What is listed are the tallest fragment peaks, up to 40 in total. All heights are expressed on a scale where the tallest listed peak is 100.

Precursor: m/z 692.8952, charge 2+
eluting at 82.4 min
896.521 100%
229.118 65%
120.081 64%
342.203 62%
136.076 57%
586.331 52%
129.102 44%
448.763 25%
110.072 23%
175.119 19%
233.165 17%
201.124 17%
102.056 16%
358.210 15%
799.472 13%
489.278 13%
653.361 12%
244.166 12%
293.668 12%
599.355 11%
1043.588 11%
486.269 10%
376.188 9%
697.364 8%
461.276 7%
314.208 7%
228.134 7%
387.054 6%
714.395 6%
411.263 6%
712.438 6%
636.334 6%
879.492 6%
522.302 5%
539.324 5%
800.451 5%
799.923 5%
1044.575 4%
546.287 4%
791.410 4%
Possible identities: {"IDLFPSLLQNPK": "99%"}
Modifications: none; Formula: C65H105N15O18; Precursor error: -0.3 ppm; Bonds covered: 9 of 11; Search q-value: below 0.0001; Organism: Mus musculus; Measured neutral mass: 1383.776 Da
Peak labels: {"imm(F)": 120.081, "y1-H2O": 129.102, "a2": 201.124, "b2": 229.118, "y2": 244.166, "a3": 314.208, "b3": 342.203, "y3": 358.210, "internal DLF": 376.188, "internal PSLL": 411.263, "y8^2": 448.763, "a4": 461.276, "y4": 486.269, "b4": 489.278, "y9^2": 522.302, "internal PSLLQ": 539.324, "b5": 586.331, "y5": 599.355, "internal PSLLQN": 653.361, "y6": 712.438, "y7": 799.472, "y8-NH3": 879.492, "y8": 896.521, "y9": 1043.588}

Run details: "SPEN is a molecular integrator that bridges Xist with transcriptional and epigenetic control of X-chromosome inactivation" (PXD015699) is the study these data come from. Biological source: Mus musculus. Recorded for this sample: material: nuclear extract; extract: GFP-trap immunoprecipitate. Enzymatic digestion was performed using trypsin. The spectra come from Q Exactive HF-X, and fragmentation was by HCD.